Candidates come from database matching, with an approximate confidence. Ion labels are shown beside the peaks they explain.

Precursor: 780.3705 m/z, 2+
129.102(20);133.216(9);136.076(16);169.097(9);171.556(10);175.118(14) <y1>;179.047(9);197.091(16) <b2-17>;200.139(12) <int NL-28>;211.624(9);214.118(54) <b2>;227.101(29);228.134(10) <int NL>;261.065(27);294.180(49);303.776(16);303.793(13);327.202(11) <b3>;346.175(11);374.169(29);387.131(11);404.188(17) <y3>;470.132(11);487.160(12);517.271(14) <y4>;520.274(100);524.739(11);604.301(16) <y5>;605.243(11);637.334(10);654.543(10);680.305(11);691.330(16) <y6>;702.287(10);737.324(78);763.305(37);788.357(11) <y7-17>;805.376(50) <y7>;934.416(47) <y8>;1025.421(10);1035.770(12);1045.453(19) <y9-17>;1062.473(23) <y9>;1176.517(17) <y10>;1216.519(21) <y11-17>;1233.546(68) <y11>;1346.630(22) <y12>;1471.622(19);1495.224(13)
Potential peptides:
- VNLGNQENSSLNDR 99%
Elemental formula: C61H102N22O26; Precursor error: -4.6 ppm; Explained intensity: 42%; Bond coverage: 11 of 13; Observed mass: 1558.726 Da; Order not fixed by the main ion series: V1-N2, N12-D13

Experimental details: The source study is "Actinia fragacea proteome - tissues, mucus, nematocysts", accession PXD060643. The analysed material came from Actinia fragacea. Sample details: extract: SDT buffer protein extract, trypsin digest. Digestion was done with trypsin. Instrument: Q Exactive HF, HCD.